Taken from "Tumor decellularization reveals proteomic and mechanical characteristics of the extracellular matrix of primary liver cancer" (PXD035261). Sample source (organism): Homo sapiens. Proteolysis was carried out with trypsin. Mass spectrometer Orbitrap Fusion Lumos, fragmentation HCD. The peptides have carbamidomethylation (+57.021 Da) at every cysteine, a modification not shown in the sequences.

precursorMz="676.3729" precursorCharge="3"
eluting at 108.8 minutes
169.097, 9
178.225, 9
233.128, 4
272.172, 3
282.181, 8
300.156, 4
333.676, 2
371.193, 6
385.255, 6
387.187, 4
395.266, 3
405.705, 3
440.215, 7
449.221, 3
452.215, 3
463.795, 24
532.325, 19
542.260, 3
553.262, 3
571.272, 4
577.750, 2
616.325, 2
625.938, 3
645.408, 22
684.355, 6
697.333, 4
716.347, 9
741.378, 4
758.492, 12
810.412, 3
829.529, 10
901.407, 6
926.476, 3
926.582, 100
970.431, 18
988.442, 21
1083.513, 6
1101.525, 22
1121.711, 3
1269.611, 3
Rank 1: KQ[+0.9840]EPSLGCSIPAILFLPR, probability 0.98
Modified residues: deamidation on Q2
Calculated mass: 2026.0921 Da
Error: +2.3 ppm
Share of listed intensity explained: 84%
Bonds covered: 13 of 17
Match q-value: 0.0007
Protein: C-C motif chemokine 21 (CCL21, O00585)
Position in protein: 50-67
Taxon: Homo sapiens
Neutral mass: 2026.097 Da
Annotated peaks:
* 926.582 = y8
* 463.795 = y8++
* 1101.525 = b10
* 645.408 = y5
* 988.442 = b9
* 532.325 = y4
* 970.431 = b9-H2O
* 758.492 = y6
* 829.529 = y7
* 169.097 = int. PA
* 282.181 = int. IPA
* 684.355 = b6
* 1083.513 = b10-H2O
* 371.193 = b7++
* 901.407 = b8
* 385.255 = y3
* 741.378 = b7
* 387.187 = b3
* 571.272 = b5
* 272.172 = y2
* 395.266 = int. IPAI
* 542.260 = b10-H2O++
* 1269.611 = b12
* 553.262 = b5-H2O
* 333.676 = b6-H2O++